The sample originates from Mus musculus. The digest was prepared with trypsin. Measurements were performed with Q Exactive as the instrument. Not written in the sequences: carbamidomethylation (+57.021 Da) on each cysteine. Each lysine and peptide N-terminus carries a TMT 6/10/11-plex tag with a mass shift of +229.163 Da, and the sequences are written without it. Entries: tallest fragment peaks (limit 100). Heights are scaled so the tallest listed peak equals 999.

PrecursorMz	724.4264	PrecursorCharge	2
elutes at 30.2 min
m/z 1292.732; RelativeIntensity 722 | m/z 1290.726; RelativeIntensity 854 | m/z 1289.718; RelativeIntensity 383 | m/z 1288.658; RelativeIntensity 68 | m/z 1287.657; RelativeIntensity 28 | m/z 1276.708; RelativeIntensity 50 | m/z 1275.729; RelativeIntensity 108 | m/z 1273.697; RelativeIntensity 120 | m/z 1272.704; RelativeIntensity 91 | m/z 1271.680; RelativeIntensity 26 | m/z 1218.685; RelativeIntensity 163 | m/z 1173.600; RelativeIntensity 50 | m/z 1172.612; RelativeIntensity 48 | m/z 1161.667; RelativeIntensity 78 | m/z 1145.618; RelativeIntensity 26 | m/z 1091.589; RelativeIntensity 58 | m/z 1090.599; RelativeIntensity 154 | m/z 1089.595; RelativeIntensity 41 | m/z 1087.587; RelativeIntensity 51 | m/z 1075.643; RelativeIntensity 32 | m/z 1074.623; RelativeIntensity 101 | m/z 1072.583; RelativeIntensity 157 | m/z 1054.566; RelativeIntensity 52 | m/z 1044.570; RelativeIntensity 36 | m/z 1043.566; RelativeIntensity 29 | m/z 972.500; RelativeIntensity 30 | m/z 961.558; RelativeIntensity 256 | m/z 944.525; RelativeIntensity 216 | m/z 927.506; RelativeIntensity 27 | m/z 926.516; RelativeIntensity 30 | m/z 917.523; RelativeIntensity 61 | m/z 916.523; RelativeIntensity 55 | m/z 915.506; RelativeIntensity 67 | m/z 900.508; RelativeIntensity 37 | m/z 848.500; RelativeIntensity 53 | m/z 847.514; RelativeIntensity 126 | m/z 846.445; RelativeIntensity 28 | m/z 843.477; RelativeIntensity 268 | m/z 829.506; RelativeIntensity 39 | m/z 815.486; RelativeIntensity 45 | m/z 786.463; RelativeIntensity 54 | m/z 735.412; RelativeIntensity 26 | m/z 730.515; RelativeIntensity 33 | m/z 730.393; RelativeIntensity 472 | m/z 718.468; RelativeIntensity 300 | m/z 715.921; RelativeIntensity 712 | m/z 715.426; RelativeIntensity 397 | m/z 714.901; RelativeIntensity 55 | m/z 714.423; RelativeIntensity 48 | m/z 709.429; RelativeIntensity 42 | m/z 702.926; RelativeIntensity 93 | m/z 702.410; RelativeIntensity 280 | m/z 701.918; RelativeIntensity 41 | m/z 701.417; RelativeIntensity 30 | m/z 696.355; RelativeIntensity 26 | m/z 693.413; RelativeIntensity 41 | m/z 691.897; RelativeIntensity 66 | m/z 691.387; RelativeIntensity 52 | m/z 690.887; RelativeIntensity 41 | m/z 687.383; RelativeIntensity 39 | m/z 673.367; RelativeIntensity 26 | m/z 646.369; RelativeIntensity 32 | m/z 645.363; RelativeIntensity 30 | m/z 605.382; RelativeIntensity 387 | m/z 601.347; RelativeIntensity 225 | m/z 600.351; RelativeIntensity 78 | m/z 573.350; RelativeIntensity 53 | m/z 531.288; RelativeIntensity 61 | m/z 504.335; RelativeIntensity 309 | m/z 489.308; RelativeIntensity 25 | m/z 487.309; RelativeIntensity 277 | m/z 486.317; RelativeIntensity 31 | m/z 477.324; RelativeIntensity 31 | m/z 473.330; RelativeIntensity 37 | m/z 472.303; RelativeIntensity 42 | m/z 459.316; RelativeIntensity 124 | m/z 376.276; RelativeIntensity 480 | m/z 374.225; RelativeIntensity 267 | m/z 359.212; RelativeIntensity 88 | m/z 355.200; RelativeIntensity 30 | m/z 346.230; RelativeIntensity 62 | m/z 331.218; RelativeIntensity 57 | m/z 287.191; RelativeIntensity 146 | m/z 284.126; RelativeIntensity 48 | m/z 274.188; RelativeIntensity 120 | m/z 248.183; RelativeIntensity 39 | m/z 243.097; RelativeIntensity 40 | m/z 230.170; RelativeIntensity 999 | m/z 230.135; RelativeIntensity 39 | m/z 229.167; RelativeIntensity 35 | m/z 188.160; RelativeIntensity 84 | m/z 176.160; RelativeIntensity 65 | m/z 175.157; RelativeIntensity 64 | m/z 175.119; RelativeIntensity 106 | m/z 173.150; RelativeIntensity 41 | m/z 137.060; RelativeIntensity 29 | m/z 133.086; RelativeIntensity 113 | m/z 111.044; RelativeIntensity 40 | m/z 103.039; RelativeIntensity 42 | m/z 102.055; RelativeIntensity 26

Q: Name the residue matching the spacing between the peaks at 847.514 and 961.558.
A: Taking the difference yields 114.044, in agreement with asparagine (N), residue mass 114.043.

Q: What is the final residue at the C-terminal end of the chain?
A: Lysine, written K.

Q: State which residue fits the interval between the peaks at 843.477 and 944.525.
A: A difference of 101.048 is observed; it matches threonine (T), residue mass 101.048.

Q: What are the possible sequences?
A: GSINELTQK (0.99)

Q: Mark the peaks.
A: 376.276 (y1+); 504.335 (y2+); 605.382 (y3+); 718.468 (y4+); 847.514 (y5+); 961.558 (y6+); 1161.667 (y8+); 287.191 (b1+); 374.225 (b2+); 487.309 (b3+); 601.347 (b4+); 730.393 (b5+); 843.477 (b6+); 944.525 (b7+); 1072.583 (b8+); 829.506 (y5-H2O+); 926.516 (b7-H2O+); 927.506 (b7-NH3+); 1054.566 (b8-H2O+); 346.230 (a2+); 459.316 (a3+); 815.486 (a6+); 715.426 (precursor-H2O++); 715.921 (precursor-NH3++); 102.055 (Imm-E); 230.170 (tag ion)

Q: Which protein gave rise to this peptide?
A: Early endosome antigen 1 (Eea1, Q8BL66), residues 295 to 303.